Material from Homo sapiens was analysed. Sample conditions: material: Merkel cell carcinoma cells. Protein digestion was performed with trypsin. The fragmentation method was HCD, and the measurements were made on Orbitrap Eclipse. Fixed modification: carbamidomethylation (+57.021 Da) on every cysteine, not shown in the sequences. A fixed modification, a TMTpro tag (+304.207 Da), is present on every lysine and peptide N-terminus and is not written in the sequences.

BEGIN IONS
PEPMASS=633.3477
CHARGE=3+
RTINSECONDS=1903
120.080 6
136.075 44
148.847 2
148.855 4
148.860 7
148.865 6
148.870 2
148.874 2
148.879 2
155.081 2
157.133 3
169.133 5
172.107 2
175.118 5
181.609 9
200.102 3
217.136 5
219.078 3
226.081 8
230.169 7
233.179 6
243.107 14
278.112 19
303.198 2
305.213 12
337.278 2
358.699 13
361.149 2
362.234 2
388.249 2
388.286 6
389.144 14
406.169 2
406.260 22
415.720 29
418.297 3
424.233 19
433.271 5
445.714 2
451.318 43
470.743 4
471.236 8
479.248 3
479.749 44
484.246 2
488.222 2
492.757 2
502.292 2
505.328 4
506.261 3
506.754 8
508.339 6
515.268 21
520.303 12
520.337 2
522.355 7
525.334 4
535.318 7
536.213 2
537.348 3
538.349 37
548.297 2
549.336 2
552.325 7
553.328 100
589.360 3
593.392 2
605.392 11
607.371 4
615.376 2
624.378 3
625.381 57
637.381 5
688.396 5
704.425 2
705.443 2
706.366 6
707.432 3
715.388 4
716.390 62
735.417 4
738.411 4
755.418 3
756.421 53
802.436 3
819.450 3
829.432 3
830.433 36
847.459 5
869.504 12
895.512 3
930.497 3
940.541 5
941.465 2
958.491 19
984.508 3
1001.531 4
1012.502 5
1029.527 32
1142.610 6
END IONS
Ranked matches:
- TFYNQAIMSSK - very high
Modifications: only the fixed ones
Chemical formula: C73[13C]14H138N16[15N]4O24S
Theoretical neutral mass: 1897.0265 Da
Precursor mass error: -2.7 ppm
Intensity explained: 62%
Cleavages seen: 10 of 10
Protein: Methylcrotonoyl-CoA carboxylase beta chain, mitochondrial (MCCC2, Q9HCC0)
Protein positions: 194-204
Taxon: Homo sapiens
Precursor neutral mass: 1897.021 Da
Order not fixed by the main ion series: none
Peak identities:
451.318,y1
538.349,y2
625.381,y3
756.421,y4
869.504,y5
940.541,y6
406.260,b1
553.328,b2
716.390,b3
830.433,b4
958.491,b5
1029.527,b6
1142.610,b7
520.337,y2-H2O
607.371,y3-H2O
738.411,y4-H2O
535.318,b2-H2O
941.465,b5-NH3
1012.502,b6-NH3
525.334,a2
688.396,a3
802.436,a4
930.497,a5
1001.531,a6
172.107,internal QA-CO
200.102,internal QA
219.078,internal MS
243.107,internal NQ
278.112,internal YN
406.169,internal YNQ
120.080,imm F
136.075,imm Y
305.213,intact tag